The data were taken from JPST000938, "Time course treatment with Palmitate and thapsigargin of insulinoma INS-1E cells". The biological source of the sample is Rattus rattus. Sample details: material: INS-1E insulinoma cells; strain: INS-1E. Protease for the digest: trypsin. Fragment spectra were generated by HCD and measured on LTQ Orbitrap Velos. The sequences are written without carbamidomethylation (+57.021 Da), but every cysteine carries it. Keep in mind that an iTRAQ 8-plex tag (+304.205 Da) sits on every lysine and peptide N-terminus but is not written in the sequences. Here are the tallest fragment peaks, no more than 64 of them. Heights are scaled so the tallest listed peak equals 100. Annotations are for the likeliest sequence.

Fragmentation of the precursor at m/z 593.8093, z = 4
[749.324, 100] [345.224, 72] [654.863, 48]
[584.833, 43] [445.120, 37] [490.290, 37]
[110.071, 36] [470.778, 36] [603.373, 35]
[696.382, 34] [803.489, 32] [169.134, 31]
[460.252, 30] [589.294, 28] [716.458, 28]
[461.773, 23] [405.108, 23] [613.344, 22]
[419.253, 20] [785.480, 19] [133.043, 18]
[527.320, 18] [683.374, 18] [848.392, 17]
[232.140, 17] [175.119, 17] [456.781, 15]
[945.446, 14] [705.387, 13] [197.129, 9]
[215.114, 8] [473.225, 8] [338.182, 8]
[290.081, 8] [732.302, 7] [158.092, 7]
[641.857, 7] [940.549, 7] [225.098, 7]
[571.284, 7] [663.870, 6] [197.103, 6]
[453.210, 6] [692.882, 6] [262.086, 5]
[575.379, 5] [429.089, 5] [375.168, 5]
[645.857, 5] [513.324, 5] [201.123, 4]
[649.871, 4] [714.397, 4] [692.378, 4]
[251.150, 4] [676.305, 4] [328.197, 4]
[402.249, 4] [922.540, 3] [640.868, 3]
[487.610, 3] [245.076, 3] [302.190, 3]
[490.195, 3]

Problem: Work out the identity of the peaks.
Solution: 175.12 = y1 +R, 232.14 = y2 +G, 345.22 = y3 +I, 460.25 = y4 +D, 589.29 = y5 +E, 749.32 = y6 +C, 375.17 = y6(2+), 848.39 = y7 +V, 945.45 = y8 +P, 473.23 = y8(2+), 419.25 = b1 +N, 490.29 = b2 +A, 603.37 = b3 +L, 716.46 = b4 +I, 803.49 = b5 +S, 940.55 = b6 +H, 470.78 = b6(2+), 527.32 = b7(2+) +L, 584.83 = b8(2+) +D, 613.34 = b9(2+) +G, 663.87 = b10(2+) +T, 714.40 = b11(2+) +T, 158.09 = y1-NH3, 215.11 = y2-NH3, 328.20 = y3-NH3, 571.28 = y5-H2O, 732.30 = y6-NH3, 785.48 = b5-H2O, 922.54 = b6-H2O, 461.77 = b6-H2O(2+), 654.86 = b10-H2O(2+), 705.39 = b11-H2O(2+), 575.38 = a3, 169.13 = internal-PV-CO, 197.10 = internal-SH-CO, 197.13 = internal-PV, 201.12 = internal-IS, 225.10 = internal-SH, 245.08 = internal-ED, 251.15 = internal-HL, 262.09 = internal-CE-CO, 290.08 = internal-CE, 338.18 = internal-ISH, 405.11 = internal-CED, 453.21 = internal-SHLD, 110.07 = Imm-H, 133.04 = Imm-C(cam)

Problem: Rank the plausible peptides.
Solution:
  NALISHLDGTTPVCEDIGR (prob. 99%)

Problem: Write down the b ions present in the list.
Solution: b1, b2, b3, b4, b5, b6, b7, b8, b9, b10 and b11.

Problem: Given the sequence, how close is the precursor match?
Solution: Theory gives m/z 593.8100; the error is then -1.2 ppm.

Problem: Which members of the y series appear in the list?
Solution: y1, y2, y3, y4, y5, y6, y7 and y8.

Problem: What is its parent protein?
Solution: Cytochrome b-c1 complex subunit 1, mitochondrial (Uqcrc1, Q68FY0, Rattus norvegicus), residues 397 to 415.